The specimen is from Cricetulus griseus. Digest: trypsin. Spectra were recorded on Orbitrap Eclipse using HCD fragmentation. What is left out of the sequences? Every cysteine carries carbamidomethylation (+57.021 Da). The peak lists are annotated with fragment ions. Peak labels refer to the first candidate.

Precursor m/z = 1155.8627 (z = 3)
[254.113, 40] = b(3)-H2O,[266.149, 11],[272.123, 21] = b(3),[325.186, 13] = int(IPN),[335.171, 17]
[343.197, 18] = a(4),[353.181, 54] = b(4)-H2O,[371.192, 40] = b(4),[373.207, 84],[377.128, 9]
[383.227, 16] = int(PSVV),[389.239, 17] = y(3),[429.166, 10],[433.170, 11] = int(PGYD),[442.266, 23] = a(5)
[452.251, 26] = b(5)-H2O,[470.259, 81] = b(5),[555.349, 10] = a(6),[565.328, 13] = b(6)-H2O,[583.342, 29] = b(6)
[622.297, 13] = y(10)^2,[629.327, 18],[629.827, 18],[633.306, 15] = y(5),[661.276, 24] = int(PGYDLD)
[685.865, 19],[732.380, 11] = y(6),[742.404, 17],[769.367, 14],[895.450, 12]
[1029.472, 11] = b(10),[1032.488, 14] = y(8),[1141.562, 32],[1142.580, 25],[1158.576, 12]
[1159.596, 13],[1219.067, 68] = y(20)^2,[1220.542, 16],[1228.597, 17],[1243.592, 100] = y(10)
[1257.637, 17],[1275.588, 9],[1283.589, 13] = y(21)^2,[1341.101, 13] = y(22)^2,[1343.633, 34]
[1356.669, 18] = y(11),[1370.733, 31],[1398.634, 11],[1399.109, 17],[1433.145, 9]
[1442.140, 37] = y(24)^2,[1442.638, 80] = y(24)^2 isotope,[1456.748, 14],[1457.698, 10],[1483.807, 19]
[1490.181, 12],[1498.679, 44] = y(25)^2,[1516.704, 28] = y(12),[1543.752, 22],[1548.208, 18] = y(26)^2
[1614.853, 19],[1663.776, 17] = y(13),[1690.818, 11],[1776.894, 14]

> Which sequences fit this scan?
SPSVVISDDEPGYDLDLFCIPNHYVEDLEK
Estimated confidence: high
Not ruled out: none in contention

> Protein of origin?
Hypoxanthine-guanine phosphoribosyltransferase (HPRT1, P00494), residues 5 to 34.

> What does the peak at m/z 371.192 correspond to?
m/z 371.192 represents b(4), namely the first 4 residues (SPSV), charge 1+.

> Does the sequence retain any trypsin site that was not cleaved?
None were missed.

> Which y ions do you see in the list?
y3, y5, y6, y8, y10, y11, y12, y13, y20, y21, y22, y24, y25 and y26.